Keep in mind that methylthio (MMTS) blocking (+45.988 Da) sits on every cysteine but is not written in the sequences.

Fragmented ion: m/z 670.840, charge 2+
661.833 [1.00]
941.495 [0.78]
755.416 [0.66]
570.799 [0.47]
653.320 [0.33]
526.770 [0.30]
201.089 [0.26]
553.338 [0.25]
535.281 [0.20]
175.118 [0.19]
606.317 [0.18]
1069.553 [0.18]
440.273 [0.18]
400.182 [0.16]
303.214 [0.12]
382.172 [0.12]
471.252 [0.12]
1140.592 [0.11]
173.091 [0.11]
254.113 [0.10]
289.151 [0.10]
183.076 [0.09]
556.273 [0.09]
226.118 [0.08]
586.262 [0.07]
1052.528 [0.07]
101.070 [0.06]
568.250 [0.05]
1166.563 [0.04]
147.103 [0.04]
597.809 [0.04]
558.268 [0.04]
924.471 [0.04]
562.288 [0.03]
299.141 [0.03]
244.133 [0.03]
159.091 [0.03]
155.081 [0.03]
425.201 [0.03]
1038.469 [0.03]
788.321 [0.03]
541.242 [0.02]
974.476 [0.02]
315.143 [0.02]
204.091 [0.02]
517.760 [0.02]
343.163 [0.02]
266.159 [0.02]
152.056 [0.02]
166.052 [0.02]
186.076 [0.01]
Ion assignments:
175.118  y(1)
303.214  y(2)
440.273  y(3)
755.416  y(6)
941.495  y(7)
471.252  y(7)^2
1069.553  y(8)
535.281  y(8)^2
1140.592  y(9)
570.799  y(9)^2
606.317  y(10)^2
201.089  b(2)
400.182  b(4)
586.262  b(5)
788.321  b(7)
1038.469  b(9)
1166.563  b(10)
924.471  y(7)-NH3
1052.528  y(8)-NH3
526.770  y(8)-NH3^2
562.288  y(9)-NH3^2
597.809  y(10)-NH3^2
183.076  b(2)-H2O
254.113  b(3)-H2O
382.172  b(4)-H2O
568.250  b(5)-H2O
173.091  a(2)
558.268  a(5)
661.833  prec-H2O^2
266.159  HK internal
315.143  QW internal
101.070  Imm-Q
159.091  Imm-W
Putative peptide: EAAQWSDIHKR
Confidence in the match: high
Other possibilities: none in contention
Mods: none
Elemental formula: C58H89N19O18
Matched intensity: 83%
Backbone bonds with an ion: 9 of 10
Protein's organism: Heligmosomoides polygyrus
Precursor neutral mass: 1339.665 Da
Termini: one end was not made by the enzyme
Order not fixed by the main ion series: S6-D7

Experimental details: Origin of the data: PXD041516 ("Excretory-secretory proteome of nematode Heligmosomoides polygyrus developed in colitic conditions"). Sample species: Heligmosomoides polygyrus bakeri. Sample conditions: material: excretory-secretory products; time: L4 stage (6 days post infection). Digest: trypsin. Note that the instrument was LTQ Orbitrap Elite.